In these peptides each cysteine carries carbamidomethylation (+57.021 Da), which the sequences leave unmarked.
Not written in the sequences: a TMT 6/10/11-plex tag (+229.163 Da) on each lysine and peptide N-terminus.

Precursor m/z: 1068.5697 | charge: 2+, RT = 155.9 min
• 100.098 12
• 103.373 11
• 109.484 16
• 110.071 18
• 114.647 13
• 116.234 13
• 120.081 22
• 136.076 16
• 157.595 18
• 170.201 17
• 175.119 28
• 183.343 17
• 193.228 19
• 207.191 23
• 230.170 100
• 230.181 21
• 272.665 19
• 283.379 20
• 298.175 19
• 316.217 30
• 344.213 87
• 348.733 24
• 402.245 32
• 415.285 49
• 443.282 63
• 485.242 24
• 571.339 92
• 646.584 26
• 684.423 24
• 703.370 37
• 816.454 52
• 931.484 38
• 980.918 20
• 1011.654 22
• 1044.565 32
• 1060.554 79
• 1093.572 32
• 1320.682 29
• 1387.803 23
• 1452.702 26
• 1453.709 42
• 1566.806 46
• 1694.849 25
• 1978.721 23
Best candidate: NVQICSIFEIATELNR (firm)
Monoisotopic mass: 2135.1248 Da
Explained intensity: 56%
Bond coverage: 10 of 15
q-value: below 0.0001
Species: Felis catus
Precursor neutral mass: 2135.125 Da
Peaks accounted for:
120.081 imm F
175.119 y1+
230.170 whole tag
316.217 a1+
344.213 b1+
402.245 y3+
415.285 a2+
443.282 b2+
571.339 b3+
684.423 b4+
703.370 y6+
816.454 y7+
931.484 b6+
1044.565 b7+
1320.682 b9+
1452.702 y12+
1453.709 y12+ isotope

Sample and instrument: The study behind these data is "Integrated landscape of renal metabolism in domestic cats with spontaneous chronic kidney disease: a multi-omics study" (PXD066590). The sample is from Felis catus. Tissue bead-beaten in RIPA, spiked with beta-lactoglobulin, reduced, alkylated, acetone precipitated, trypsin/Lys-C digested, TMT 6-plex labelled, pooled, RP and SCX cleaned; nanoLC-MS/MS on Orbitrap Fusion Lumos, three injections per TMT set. Sample details: material: kidney cortex. The proteins were cleaved with trypsin. Which instrument? Orbitrap Fusion Lumos.